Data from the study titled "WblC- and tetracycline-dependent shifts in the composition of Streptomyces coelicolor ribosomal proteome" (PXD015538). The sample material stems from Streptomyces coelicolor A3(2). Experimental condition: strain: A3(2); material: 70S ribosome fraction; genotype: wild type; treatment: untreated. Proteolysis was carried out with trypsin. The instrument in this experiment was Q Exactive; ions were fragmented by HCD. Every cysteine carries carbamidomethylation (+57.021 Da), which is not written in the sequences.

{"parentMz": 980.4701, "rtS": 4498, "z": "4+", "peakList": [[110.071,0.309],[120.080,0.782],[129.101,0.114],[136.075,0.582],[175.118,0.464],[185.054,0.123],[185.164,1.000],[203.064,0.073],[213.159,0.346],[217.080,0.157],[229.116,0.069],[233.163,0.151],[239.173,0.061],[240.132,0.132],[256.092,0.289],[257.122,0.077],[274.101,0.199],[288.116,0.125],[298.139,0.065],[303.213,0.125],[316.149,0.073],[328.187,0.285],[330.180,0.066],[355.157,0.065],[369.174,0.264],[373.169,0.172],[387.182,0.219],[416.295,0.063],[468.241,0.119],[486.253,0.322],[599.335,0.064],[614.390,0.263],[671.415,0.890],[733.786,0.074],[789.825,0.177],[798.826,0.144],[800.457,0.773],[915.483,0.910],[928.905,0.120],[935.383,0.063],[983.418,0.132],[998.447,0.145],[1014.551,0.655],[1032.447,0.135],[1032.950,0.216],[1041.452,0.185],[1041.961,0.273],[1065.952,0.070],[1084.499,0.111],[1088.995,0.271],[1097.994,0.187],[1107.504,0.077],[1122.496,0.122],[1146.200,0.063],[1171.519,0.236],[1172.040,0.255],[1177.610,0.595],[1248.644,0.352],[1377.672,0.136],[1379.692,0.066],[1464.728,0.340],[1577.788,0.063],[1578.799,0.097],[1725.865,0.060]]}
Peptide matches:
- VLDSAIANAAHNYDHTDADSLFISEAYVDEGPTLKR, 0.99
Modified residues: none; Elemental formula: C171H260N46O60; Error: -5.0 ppm; Bond coverage: 18 of 35; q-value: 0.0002; Protein: Large ribosomal subunit protein uL22 (rplV, Q9L0D5); Protein positions: 50-85; Neutral mass: 3917.851 Da; Order not fixed by the main ion series: V1-L2, S4-A5, A7-S20, A26-Y27, P32-T33
Marked peaks: 175.12 -> y1, 303.21 -> y2, 416.30 -> y3, 614.39 -> y5, 671.42 -> y6, 800.46 -> y7, 915.48 -> y8, 1014.55 -> y9, 1248.64 -> y11, 1377.67 -> y12, 1464.73 -> y13, 1577.79 -> y14, 1107.50 -> y30^3, 213.16 -> b2, 328.19 -> b3, 486.25 -> b5, 599.34 -> b6, 1041.45 -> b20^2, 1097.99 -> b21^2, 1171.52 -> b22^2, 468.24 -> b5-H2O, 1032.45 -> b20-H2O^2, 1032.95 -> b20-NH3^2, 1089.00 -> b21-H2O^2, 185.16 -> a2, 185.05 -> internal DS-H2O, 203.06 -> internal DS, 217.08 -> internal TD, 229.12 -> internal LD, 256.09 -> internal DSA-H2O, 257.12 -> internal ANA, 274.10 -> internal DSA, 288.12 -> internal TDA, 298.14 -> internal LDS-H2O, 316.15 -> internal LDS, 387.18 -> internal LDSA, 110.07 -> immonium H, 120.08 -> immonium F, 136.08 -> immonium Y, 1041.96 -> b20^2 isotope, 1578.80 -> y14 isotope